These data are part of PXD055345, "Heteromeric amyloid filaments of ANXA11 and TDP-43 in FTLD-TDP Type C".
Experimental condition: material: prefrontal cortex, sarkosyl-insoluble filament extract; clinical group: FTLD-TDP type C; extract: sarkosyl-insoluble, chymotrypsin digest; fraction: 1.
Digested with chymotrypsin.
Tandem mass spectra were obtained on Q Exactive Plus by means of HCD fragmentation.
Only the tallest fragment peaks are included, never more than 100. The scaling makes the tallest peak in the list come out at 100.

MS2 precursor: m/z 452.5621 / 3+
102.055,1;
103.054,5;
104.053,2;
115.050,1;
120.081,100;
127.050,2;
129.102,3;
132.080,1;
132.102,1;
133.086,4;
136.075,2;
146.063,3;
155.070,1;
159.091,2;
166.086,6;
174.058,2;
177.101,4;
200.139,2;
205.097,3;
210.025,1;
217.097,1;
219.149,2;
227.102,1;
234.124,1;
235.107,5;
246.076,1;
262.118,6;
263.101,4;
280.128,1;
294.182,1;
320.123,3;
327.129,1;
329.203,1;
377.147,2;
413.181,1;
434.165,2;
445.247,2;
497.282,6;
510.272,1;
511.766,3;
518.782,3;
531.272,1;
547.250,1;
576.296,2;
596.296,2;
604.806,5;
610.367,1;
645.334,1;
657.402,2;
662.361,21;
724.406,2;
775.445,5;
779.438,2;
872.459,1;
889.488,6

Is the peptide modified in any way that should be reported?
No modifications to list.

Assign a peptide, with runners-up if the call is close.
FGDFNLPRDKF
Certainty: almost certain
Next best: none close

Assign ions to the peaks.
m/z 120.081: Imm-F
m/z 166.086: y1
m/z 177.101: a2
m/z 205.097: b2
m/z 234.124: internal FN-CO
m/z 235.107: internal DF-CO
m/z 262.118: internal FN
m/z 263.101: internal DF
m/z 294.182: y2
m/z 320.123: b3
m/z 377.147: internal DFN
m/z 434.165: internal GDFN
m/z 445.247: y7++
m/z 497.282: internal PRDK
m/z 510.272: y8-NH3++
m/z 518.782: y8++
m/z 576.296: y9++
m/z 596.296: y10-NH3++
m/z 604.806: y10++
m/z 645.334: y5-NH3
m/z 662.361: y5
m/z 775.445: y6
m/z 872.459: y7-NH3
m/z 889.488: y7

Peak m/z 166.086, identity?
Peak at m/z 166.086, assigned y1: the last residue (F), charge 1+.

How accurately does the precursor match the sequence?
The calculated m/z is 452.5629, so the error is -1.9 ppm.

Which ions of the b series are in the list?
b2 and b3.